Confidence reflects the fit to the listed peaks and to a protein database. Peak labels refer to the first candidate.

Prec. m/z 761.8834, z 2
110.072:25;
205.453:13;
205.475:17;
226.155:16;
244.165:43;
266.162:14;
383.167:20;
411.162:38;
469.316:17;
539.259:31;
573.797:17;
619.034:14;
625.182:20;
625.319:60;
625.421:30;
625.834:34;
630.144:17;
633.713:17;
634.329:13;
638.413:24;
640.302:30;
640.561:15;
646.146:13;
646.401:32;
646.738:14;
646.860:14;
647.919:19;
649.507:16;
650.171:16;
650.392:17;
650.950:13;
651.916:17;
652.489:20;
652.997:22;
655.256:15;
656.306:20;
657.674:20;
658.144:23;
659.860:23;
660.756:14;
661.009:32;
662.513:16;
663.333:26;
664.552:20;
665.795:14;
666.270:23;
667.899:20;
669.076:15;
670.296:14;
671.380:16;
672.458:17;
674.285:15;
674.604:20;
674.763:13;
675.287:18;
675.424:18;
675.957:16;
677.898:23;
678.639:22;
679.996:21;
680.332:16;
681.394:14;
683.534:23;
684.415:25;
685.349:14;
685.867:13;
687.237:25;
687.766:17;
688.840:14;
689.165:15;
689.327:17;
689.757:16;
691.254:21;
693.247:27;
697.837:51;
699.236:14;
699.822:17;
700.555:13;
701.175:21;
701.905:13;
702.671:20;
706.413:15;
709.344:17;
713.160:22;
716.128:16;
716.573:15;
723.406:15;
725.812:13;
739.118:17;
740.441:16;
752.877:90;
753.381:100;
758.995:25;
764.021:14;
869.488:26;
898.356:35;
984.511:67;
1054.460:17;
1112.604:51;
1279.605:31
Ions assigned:
244.165: y2 +PK
469.316: y4 +PK
625.421: y5 +R
740.441: y6 +D
869.488: y7 +E
984.511: y8 +D
1112.604: y9 +K
411.162: b4
539.259: b5 +K
898.356: b8 +DED
1054.460: b9 +R
1279.605: b11 +PK
640.302: b11^2
688.840: b12^2 +P
226.155: y2-H2O
723.406: y6-NH3
383.167: b7-H2O^2
752.877: precursor-H2O^2
753.381: precursor-NH3^2
110.072: H immonium
Hits:
1. SGEHKDEDRPKPK (confidence 99%)
Elemental formula: C63H103N21O23
Calculated mass: 1521.7536 Da
Intensity explained: 32%
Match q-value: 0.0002
Neutral mass: 1521.752 Da
Residues whose order the peaks leave open: S1-H4, P10-K11

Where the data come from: Sample from Homo sapiens. Digestion protease: trypsin. MS instrument: Q Exactive HF | fragmentation: HCD.